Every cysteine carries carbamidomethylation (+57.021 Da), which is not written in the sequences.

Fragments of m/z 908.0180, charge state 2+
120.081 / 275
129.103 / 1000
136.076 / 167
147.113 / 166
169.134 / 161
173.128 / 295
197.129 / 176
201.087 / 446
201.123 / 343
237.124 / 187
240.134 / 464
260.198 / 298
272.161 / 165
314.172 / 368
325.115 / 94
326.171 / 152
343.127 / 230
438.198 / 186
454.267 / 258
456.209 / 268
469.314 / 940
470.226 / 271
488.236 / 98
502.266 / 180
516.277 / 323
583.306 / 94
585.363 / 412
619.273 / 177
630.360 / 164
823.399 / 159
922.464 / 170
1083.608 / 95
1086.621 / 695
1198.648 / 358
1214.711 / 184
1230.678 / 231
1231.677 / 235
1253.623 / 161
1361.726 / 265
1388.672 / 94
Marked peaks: 260.198: y2+ | 585.363: y5+ | 1086.621: y10+ | 1214.711: y11+ | 201.123: b2+ | 272.161: b3+ | 488.236: b5+ | 1083.608: b11+ | 1230.678: b12+ | 470.226: b5-H2O+ | 583.306: b6-H2O+ | 454.267: b9-H2O++ | 173.128: a2+ | 326.171: internal-PVE | 502.266: internal-PVTGF | 120.081: imm. F | 1231.677: b12+ isotope
Peptide candidates:
1. SLASELKPVTGFPVEKL, 0.99
Modifications: none | Monoisotopic mass: 1814.0190 Da | Explained intensity: 39% | Bonds covered: 8 of 16 | Observed mass: 1814.021 Da

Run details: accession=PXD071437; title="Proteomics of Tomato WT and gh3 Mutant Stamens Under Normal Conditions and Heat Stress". This sample is of Solanum lycopersicum origin. Stamens ground, lysed in SDT buffer, FASP tryptic digestion, nano-UPLC coupled to Q Exactive Plus orbitrap mass spectrometer. Experimental condition: strain: Micro-Tom; material: stamens from 10 mm floral buds. Enzyme: trypsin.